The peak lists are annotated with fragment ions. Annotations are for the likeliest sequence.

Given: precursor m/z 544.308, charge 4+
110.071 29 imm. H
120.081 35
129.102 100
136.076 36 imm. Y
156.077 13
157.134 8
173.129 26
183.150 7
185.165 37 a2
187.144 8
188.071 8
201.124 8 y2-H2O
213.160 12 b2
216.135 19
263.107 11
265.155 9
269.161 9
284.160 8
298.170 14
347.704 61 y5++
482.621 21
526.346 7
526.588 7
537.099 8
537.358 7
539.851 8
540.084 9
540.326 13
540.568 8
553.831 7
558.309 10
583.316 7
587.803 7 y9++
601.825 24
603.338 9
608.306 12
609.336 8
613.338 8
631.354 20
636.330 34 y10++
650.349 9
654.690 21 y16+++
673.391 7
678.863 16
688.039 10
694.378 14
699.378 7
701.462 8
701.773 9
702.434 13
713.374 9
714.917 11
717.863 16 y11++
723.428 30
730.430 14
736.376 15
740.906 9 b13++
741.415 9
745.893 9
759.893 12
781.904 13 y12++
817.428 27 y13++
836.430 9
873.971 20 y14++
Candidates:
1. LVSKIAKYPHVEDYRRTV	90%
Elemental formula: C99H160N28O27
Intensity explained: 33%
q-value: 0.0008
Protein's organism: Homo sapiens

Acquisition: Species in the dataset: Escherichia coli and Homo sapiens. Sample details: strain: A549; material: cells. Data were acquired on peptides that had not been treated with a protease. For these measurements the instrument was Orbitrap Exploris 480 and fragmentation was done by HCD.